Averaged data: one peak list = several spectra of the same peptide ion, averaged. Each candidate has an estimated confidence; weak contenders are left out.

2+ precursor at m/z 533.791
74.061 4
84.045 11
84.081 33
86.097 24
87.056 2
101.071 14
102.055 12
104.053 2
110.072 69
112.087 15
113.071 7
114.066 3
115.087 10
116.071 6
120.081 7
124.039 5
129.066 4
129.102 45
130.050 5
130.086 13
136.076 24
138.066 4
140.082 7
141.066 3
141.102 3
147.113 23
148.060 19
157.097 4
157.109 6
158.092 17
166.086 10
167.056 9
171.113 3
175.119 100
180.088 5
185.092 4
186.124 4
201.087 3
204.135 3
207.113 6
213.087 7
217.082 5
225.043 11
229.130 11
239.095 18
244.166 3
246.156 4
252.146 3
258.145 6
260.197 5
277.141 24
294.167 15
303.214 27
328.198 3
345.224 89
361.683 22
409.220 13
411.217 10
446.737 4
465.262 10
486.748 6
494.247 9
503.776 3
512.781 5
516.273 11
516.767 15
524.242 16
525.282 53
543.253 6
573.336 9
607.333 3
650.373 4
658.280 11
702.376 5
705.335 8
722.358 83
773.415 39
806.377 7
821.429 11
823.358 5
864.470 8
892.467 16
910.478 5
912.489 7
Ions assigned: {"175.119": "y1+ +R", "246.156": "y2+ +A", "345.224": "y3+ +V", "573.336": "y5+ +ID", "702.376": "y6+ +E", "773.415": "y7+ +A", "465.262": "y8++ +R", "294.167": "b2+ +HR", "494.247": "b4+ +AE", "607.333": "b5+ +I", "722.358": "b6+ +D", "361.683": "b6++", "821.429": "b7+ +V", "411.217": "b7++", "892.467": "b8+ +A", "446.737": "b8++", "157.109": "y1-H2O+", "158.092": "y1-NH3+", "229.130": "y2-NH3+", "328.198": "y3-NH3+", "912.489": "y8-NH3+", "277.141": "b2-NH3+", "705.335": "b6-NH3+", "864.470": "a8+", "525.282": "precursor-NH3++", "171.113": "internal-VA", "201.087": "internal-AE", "84.045": "imm E-H2O", "86.097": "imm L/I", "102.055": "imm E", "110.072": "imm H", "112.087": "imm R-NH3"}
Suggested sequence: HRAEIDVAR
Confidence: 99%
Modified residues: none; Monoisotopic mass: 1065.5679 Da; Share of listed intensity explained: 59%; From protein: 7-cyano-7-deazaguanine synthase (queC, P77756); Protein positions: 39-47; Taxon: Escherichia coli

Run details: The sample originates from Escherichia coli. Method used for fragmentation: HCD.